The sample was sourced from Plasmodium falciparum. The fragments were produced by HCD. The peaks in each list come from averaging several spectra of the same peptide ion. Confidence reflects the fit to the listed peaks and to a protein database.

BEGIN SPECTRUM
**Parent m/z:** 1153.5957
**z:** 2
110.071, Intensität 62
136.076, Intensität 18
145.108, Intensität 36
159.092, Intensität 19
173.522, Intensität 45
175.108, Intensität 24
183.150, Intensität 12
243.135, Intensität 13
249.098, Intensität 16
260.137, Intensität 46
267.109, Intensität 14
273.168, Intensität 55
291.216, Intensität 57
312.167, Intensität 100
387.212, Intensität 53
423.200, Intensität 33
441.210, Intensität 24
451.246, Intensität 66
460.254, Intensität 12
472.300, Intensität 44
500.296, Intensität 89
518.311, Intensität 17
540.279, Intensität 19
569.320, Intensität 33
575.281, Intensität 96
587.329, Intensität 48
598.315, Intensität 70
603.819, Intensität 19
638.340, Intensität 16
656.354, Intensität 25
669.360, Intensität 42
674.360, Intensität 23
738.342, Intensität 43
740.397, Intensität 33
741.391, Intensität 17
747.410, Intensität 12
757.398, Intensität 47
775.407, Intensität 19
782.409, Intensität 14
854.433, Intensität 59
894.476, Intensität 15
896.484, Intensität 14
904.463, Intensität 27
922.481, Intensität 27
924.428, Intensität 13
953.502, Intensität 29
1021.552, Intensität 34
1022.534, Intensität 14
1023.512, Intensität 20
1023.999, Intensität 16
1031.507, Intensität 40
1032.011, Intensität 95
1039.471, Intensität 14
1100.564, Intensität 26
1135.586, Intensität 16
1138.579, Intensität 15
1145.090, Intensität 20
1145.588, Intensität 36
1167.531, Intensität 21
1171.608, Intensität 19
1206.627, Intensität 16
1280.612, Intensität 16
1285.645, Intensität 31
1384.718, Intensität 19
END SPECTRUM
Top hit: (+144.10)-QNLSSTFVNAFVNAAFC(+57.02)K(+144.10), secure, 99%
Modified residues: an iTRAQ 4-plex tag on the N-terminus, carbamidomethylation on C17 and an iTRAQ 4-plex tag on K18; Elemental formula: C98[13C]6H160N26[15N]2O29S; Monoisotopic mass: 2305.1769 Da; Backbone bonds with an ion: 15 of 17; Residues whose order the peaks leave open: N13-A15
Matched peaks: tag ion = 145.108; b1 = 273.168; y1 = 291.216; b2 = 387.212; y2 = 451.246; a3 = 472.300; b3 = 500.296; b4-18 = 569.320; b4 = 587.329; y3 = 598.315; b5-18 = 656.354; b5 = 674.360; a6 = 747.410; b6-18 = 757.398; b6 = 775.407; y6 = 854.433; a7 = 894.476; b7-18 = 904.463; b7 = 922.481; y7 = 953.502; b8 = 1021.552; y8 = 1100.564; b9 = 1135.586; p-17^2 = 1145.090; p-17^2 isotope = 1145.588; y9 = 1171.608; b10 = 1206.627; y10 = 1285.645; y11 = 1384.718